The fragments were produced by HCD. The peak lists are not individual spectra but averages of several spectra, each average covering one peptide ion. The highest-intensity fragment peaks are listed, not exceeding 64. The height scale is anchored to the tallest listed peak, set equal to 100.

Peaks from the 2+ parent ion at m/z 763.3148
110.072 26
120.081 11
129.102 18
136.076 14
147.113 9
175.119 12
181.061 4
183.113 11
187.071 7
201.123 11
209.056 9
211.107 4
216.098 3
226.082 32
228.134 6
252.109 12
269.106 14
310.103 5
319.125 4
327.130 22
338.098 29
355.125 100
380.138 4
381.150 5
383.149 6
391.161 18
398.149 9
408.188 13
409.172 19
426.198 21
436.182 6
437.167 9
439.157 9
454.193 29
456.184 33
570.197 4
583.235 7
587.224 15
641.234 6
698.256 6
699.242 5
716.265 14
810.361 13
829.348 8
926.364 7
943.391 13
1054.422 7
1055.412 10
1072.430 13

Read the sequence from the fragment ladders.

The precursor's neutral mass is 1524.615 Da, given m/z 763.3148 and charge 2+.

Stepping through the y ions from the C-terminus, beginning from water plus a proton (19.018):
y? 319.125: +300.107 = a gap, perhaps H + Y, or N + W
y? 456.184: +137.059 = H
y? 587.224: +131.040 = M
y? 716.265: +129.041 = E
y? 829.348: +113.083 = L/I
y? 943.391: +114.043 = N
y? 1072.430: +129.039 = E
The gap from the last y ion to the whole peptide (MH+) is 453.19, which corresponds to an unresolved gap

b series from the N-terminal end, starting value H+ (1.007):
b? 226.082: +225.075 = an unresolved gap
b? 355.125: +129.043 = E
b? 454.193: +99.068 = V
b? 583.235: +129.042 = E
b? 810.361: +227.126 = a gap, perhaps A + R, or L/I + N, or Q + V

What the steps support is (225.075 Da)EVENLEMH(300.107 Da); they leave the rest open. Read L as L or I.

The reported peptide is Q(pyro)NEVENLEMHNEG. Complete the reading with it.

- Q(pyro)N: calculated 225.075, observed 225.075
- NEG: calculated 300.107, observed 300.107
Whole peptide: calculated 1524.615 Da, measured 1524.615.

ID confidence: firm
Fragment matches: 319.125: y3 +NEG, 456.184: y4 +H, 587.224: y5 +M, 716.265: y6 +E, 829.348: y7 +L, 943.391: y8 +N, 1072.430: y9 +E, 226.082: b2 +Q(pyro)N, 355.125: b3 +E, 454.193: b4 +V, 583.235: b5 +E, 810.361: b7 +NL, 187.071: y2-H2O, 439.157: y4-NH3, 570.197: y5-NH3, 698.256: y6-H2O, 699.242: y6-NH3, 926.364: y8-NH3, 1054.422: y9-H2O, 1055.412: y9-NH3, 209.056: b2-NH3, 338.098: b3-NH3, 436.182: b4-H2O, 437.167: b4-NH3, 327.130: a3, 426.198: a4, 228.134: int(NL), 252.109: int(HN), 269.106: int(MH), 380.138: int(EMH-H2O), 381.150: int(HNE), 383.149: int(MHN), 398.149: int(EMH), 110.072: H immonium